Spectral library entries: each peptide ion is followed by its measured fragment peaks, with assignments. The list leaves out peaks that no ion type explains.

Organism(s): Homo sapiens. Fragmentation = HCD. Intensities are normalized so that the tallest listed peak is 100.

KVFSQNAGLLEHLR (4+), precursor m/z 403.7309
110.072 8 immonium H
120.082 32 immonium F
129.067 3 internal AG
143.118 25 internal GL-CO
158.093 10 y1-NH3
171.114 11 internal GL
175.120 24 y1
186.088 11 internal NA
213.135 15 y3^2
228.172 11 b2
235.109 4 internal FS
242.150 9 internal AGL
243.109 8 internal QN
243.133 4 internal LE
268.651 10 y4-H2O^2
277.658 3 y4^2
288.204 21 y2
334.200 40 y5^2
347.245 7 a3
357.230 4 b3-H2O
375.241 26 b3
390.742 21 y6^2
419.252 54 y7^2
425.263 54 y3
444.267 15 b4-H2O
454.770 17 y8^2
462.275 9 b4
503.281 12 y9-NH3^2
536.295 8 y4-H2O
554.306 91 y4
572.319 4 b5-H2O
573.307 7 b5-NH3
590.333 18 b5
667.392 100 y5
687.350 7 b6-NH3
704.371 14 b6
780.475 11 y6
837.496 24 y7
Posterior probability: 0.99

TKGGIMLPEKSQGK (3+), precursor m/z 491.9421
129.102 100 y1-H2O
130.086 13 y1-NH3
147.113 14 y1
186.087 5 internal QG
186.124 4 y2-H2O
199.108 5 internal PE-CO
204.134 9 y2
212.139 7 b2-H2O
217.137 7 internal IM-CO
227.102 7 internal PE
228.134 28 internal GGI
230.150 20 b2
245.132 4 internal IM
332.193 4 y3
355.197 10 internal PEK
356.229 4 internal KGGI
359.174 21 internal GGIM
387.211 36 y7^2
419.224 24 y4
439.265 5 b5-H2O
442.229 4 internal PEKS
443.752 4 y8^2
457.271 10 b5
547.319 22 y5
560.322 4 a6
570.291 6 internal PEKSQ
588.317 19 b6
622.836 7 y12^2
627.310 5 internal PEKSQG
658.351 4 y6-H2O
676.362 14 y6
701.398 4 b7
755.404 9 y7-H2O
756.394 5 y7-NH3
773.414 86 y7
886.498 11 y8
1017.538 5 y9
Posterior probability: 0.99

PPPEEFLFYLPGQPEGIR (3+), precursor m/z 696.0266
101.072 11 immonium Q
102.055 12 immonium E
120.081 76 immonium F
136.076 81 immonium Y
143.118 14 internal GI-CO
155.081 10 internal PG
171.113 7 internal GI
175.119 20 y1
183.149 9 internal LP-CO
199.110 6 internal PE-CO
211.144 7 internal LP
226.118 6 internal QP
227.103 9 internal PE
283.141 18 internal PGQ
345.225 13 y3
421.207 11 b4
427.230 13 y8^2
550.251 12 b5
554.294 6 y5-NH3
571.320 36 y5
699.377 6 y6
713.348 6 internal PPEEFL
756.398 19 y7
782.405 8 a7
810.405 27 b7
836.430 7 y8-NH3
853.453 100 y8
929.474 11 a8
957.467 27 b8
1120.535 12 b9
Posterior probability: 0.99

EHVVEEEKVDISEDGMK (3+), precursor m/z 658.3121
129.102 100 y1-H2O
130.086 17 y1-NH3
147.113 48 y1
249.098 95 b2-H2O
267.109 66 b2
335.177 29 y3
348.169 47 b3-H2O
366.181 44 b3
450.201 15 y4
652.312 40 precursor-H2O^3
666.284 40 y6
779.365 17 y7
804.375 16 y14^2
810.878 11 b14-H2O^2
852.371 13 b7
853.919 44 y15^2
894.383 78 y8
993.466 47 y9
Posterior probability: 0.99